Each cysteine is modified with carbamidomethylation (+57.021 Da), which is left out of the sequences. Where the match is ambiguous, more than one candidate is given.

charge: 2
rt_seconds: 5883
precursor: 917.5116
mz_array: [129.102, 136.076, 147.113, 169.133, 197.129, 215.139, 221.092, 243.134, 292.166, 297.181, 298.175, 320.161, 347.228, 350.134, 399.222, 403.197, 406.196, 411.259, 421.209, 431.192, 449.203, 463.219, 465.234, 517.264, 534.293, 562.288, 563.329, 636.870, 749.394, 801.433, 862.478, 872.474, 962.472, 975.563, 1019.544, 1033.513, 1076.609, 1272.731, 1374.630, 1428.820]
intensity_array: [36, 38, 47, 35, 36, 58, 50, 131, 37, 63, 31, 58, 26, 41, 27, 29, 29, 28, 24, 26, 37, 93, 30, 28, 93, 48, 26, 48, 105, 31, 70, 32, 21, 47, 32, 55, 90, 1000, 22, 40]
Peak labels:
| m/z | ion |
|---|---|
| 563.329 | y5 |
| 749.394 | y7 +GE |
| 862.478 | y8 +I |
| 975.563 | y9 +L |
| 1076.609 | y10 +T |
| 1272.731 | y12 +PV |
| 636.870 | y12(2+) |
| 1428.820 | y14 +GV |
| 243.134 | b2 +LE |
| 406.196 | b3 +Y |
| 463.219 | b4 +G |
| 562.288 | b5 +V |
| 215.139 | a2 |
| 534.293 | a5 |
| 169.133 | VP-CO internal |
| 197.129 | VP internal |
| 221.092 | YG internal |
| 298.175 | PVT internal |
| 320.161 | YGV internal |
| 350.134 | EYG internal |
| 411.259 | PVTL internal |
| 449.203 | EYGV internal |
| 136.076 | immonium Y |
Shortlist:
- LEYGVPVTLIGEAVFAR: 0.99
Calculated monoisotopic mass: 1833.0036 Da; Error: +2.7 ppm; Order taken from the database: L1-E2, P6-V7, G11-E12, A13-R17

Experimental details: Organism: Homo sapiens. Conditions of this sample: material: saliva; clinical group: healthy; fraction: 8. The data were collected using HCD fragmentation.